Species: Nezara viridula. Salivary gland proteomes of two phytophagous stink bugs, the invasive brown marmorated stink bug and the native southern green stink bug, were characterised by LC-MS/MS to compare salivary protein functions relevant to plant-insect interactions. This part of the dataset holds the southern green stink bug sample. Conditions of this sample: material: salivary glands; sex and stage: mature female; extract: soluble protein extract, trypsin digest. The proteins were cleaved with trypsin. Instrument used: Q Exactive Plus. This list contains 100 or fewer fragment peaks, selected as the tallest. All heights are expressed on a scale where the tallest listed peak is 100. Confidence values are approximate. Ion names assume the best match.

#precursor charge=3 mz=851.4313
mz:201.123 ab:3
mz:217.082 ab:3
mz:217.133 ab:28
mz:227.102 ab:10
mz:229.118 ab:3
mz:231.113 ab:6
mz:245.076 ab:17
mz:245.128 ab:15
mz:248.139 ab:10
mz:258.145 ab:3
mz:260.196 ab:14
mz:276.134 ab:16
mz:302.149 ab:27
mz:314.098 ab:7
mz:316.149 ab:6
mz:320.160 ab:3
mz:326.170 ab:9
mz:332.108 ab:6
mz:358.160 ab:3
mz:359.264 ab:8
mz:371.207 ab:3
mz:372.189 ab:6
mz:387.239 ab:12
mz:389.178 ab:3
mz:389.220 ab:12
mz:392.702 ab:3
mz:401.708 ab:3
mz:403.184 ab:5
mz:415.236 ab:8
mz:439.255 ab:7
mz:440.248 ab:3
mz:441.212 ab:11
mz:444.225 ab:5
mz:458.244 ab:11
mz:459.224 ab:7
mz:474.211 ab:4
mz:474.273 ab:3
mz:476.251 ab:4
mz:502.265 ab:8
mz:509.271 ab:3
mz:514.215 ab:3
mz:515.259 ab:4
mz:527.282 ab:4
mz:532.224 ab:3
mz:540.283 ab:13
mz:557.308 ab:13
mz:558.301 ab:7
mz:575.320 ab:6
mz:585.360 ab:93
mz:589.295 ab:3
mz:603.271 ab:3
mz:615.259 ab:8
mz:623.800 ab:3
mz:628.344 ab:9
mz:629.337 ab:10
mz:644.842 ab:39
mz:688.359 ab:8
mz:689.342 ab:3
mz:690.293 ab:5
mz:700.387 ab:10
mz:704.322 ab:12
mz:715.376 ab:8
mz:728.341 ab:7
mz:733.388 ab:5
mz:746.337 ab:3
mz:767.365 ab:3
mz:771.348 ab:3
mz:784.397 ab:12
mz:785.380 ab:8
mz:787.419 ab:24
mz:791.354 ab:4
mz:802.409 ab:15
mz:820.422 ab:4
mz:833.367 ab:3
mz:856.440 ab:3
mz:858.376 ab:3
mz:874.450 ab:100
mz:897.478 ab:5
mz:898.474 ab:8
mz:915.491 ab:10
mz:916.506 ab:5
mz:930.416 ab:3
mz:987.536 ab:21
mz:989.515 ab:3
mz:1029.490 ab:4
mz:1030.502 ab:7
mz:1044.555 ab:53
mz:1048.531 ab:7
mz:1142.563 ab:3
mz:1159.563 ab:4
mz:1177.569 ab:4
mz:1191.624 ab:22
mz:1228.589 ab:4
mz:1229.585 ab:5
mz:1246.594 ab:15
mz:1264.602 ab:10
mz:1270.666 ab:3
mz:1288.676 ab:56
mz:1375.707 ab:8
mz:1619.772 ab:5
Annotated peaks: y8 874.450, y5 585.360, y12 1288.676, y10 1044.555, y12++ 644.842, int. PF-CO 217.133, int. PFG 302.149, y7 787.419, y11 1191.624, y9 987.536, int. DE 245.076, b2 276.134, int. PF 245.128, b12-H2O 1246.594, b8-H2O 802.409, y2 260.196, b5-H2O 557.308, b3 389.220, b4-H2O 458.244, int. PE 227.102, a2 248.139, b12 1264.602, y6 700.387, b9-H2O 915.491, int. PEV 326.170, b6-H2O 628.344, y13++ 688.359, b7-H2O 715.376, int. PFGIS 502.265, y13 1375.707, y3 359.264, int. PFGI 415.236, b10 1048.531, int. DES-H2O 314.098, int. PEVL 439.255, b4-NH3 459.224, int. DES 332.108, int. SID 316.149, b3-NH3 372.189, b5 575.320, int. SSID 403.184, b7 733.388, y15 1619.772, b11-H2O 1159.563, b11 1177.569, b8 820.422, b4 476.251, int. PFGISS 589.295, y8-H2O 856.440, int. ID 229.118, b3-H2O 371.207, int. IS 201.123, int. ES 217.082, int. IDE 358.160, y12-H2O 1270.666, int. SVA 258.145
Rank 1: QFISVASSIDESPFGISSDPEVLK
Match probability: 0.99
Elemental formula: C114H178N26O40
Intensity explained: 78%
Bond coverage: 19 of 23
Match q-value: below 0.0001
From protein: Protein disulfide-isomerase (NEZAVI_LOCUS9495, A0A9P0HDX3)
Neutral mass: 2551.272 Da
Order taken from the database: Q1-F2, A6-S7, P20-E21, L23-K24